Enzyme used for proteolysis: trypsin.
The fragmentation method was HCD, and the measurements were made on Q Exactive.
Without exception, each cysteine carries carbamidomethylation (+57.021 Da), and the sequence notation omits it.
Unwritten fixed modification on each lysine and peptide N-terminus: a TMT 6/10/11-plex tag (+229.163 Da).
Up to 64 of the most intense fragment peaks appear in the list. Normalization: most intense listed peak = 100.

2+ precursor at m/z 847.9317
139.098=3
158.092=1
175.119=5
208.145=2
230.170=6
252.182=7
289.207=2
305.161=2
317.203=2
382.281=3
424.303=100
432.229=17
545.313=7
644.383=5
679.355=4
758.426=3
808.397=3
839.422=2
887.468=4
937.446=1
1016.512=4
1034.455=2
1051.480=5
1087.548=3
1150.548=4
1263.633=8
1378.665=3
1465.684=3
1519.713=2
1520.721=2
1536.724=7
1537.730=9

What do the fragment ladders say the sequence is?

The precursor ion (m/z 847.9317, charge 2+) has a neutral mass of 1693.849 Da.

The y series is read from the C-terminus and starts from water plus a proton (19.018):
y1 175.119: +156.101 = R
y 679.355: +504.236 = a stretch that the mass alone does not identify
y 808.397: +129.042 = E
y 937.446: +129.049 = E
y 1051.480: +114.034 = N
y 1150.548: +99.068 = V
y 1263.633: +113.085 = L/I
y 1378.665: +115.032 = D
From: last y ion; to: whole peptide (MH+); difference: 316.19 = S with the terminal +229.16

b series | from N-terminus | start H+ (1.007):
b1 317.203: +316.196 = S with the terminal +229.16
b2 432.229: +115.026 = D
b3 545.313: +113.084 = L/I
b4 644.383: +99.070 = V
b5 758.426: +114.043 = N
b6 887.468: +129.042 = E
b7 1016.512: +129.044 = E
b8 1087.548: +71.036 = A

Given the precursor mass, the b ion at 1087.548 and the y ion at 175.119 break bonds that are 433.20 apart: a stretch that the mass alone does not identify

What the steps support is SDLVNEEA[gap 433.20]R; they leave the rest open. Read L as L or I.

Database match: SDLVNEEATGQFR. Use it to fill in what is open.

TGQF accounts for the 433.20 gap (calc. 433.196).
Calculated mass 1693.847 Da; observed 1693.849 Da.

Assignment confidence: 99%
Matched peaks: 158.092 (y1-17); 175.119 (y1); 230.170 (whole tag); 289.207 (a1); 305.161 (y2-17); 317.203 (b1); 432.229 (b2); 545.313 (b3); 644.383 (b4); 679.355 (y6); 758.426 (b5); 808.397 (y7); 839.422 (parent-17^2); 887.468 (b6); 937.446 (y8); 1016.512 (b7); 1034.455 (y9-17); 1051.480 (y9); 1087.548 (b8); 1150.548 (y10); 1263.633 (y11); 1378.665 (y12)